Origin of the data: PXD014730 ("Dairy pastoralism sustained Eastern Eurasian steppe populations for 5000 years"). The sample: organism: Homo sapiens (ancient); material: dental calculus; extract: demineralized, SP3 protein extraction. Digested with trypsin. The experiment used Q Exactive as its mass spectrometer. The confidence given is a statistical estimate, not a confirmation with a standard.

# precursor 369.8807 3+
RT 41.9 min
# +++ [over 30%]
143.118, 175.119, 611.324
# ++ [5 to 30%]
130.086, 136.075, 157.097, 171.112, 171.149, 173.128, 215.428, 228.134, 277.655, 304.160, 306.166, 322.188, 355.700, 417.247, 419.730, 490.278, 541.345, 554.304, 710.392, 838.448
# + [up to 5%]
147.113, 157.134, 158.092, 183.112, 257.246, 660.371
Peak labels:
* 143.118 = a2
* 611.324 = y5
* 175.119 = y1
* 419.730 = y8(2+)
* 306.166 = y5(2+)
* 838.448 = y8
* 355.700 = y6(2+)
* 171.112 = b2
* 417.247 = y3
* 554.304 = y4
* 228.134 = internal VGA
* 277.655 = y4(2+)
* 710.392 = y6
* 157.097 = internal VG
* 304.160 = y2
* 158.092 = y1-NH3
Best hit: GLVGAVGHIER (prob. 99%)
Modifications: none | Elemental formula: C48H82N16O14 | Theoretical neutral mass: 1106.6196 Da | Error: +0.6 ppm | Share of listed intensity explained: 79% | Cleavages seen: 8 of 10 | Precursor neutral mass: 1106.620 Da